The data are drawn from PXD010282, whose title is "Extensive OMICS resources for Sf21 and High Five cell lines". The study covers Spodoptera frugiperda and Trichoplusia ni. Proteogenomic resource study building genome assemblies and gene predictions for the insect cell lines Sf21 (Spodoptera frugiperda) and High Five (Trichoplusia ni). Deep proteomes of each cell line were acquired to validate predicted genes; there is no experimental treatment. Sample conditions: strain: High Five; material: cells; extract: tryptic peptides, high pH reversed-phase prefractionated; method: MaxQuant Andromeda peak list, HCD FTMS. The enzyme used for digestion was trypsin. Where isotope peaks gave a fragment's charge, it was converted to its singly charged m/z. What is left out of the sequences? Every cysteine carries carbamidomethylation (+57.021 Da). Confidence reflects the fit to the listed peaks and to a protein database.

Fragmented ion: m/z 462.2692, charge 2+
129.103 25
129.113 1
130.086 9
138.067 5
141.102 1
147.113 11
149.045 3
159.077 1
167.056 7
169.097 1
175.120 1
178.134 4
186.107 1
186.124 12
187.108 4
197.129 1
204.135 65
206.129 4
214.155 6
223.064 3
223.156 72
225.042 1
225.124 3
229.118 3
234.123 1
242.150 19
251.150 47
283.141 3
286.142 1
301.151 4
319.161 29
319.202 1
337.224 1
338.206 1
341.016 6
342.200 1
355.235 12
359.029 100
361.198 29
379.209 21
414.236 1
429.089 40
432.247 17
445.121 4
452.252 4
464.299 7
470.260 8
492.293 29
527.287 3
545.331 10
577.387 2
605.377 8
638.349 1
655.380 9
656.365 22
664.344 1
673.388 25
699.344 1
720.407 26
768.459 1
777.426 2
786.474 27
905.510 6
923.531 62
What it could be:
1. HIQIIDGK (confidence 99%)
PTMs: none
Elemental formula: C41H70N12O12
Precursor error: +0.3 ppm
Bonds covered: 7 of 7
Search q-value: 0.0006
Source protein: Nesprin-1-like isoform X1 (LOC113497210, A0A7E5VVT2)
Protein positions: 12269-12276
Observed mass: 922.524 Da
Order not shown by the fragments: none
Marked peaks:
147.113: y1
204.135: y2
319.161: y3
432.247: y4
545.331: y5
673.388: y6
786.474: y7
251.150: b2
379.209: b3
492.293: b4
605.377: b5
720.407: b6
777.426: b7
129.103: y1-H2O
130.086: y1-NH3
186.124: y2-H2O
187.108: y2-NH3
301.151: y3-H2O
414.236: y4-H2O
655.380: y6-H2O
656.365: y6-NH3
768.459: y7-H2O
361.198: b3-H2O
223.156: a2
464.299: a4
577.387: a5
923.531: p
214.155: int IQ-CO
229.118: int ID
242.150: int IQ
286.142: int IDG
342.200: int IID
355.235: int IQI
470.260: int QIID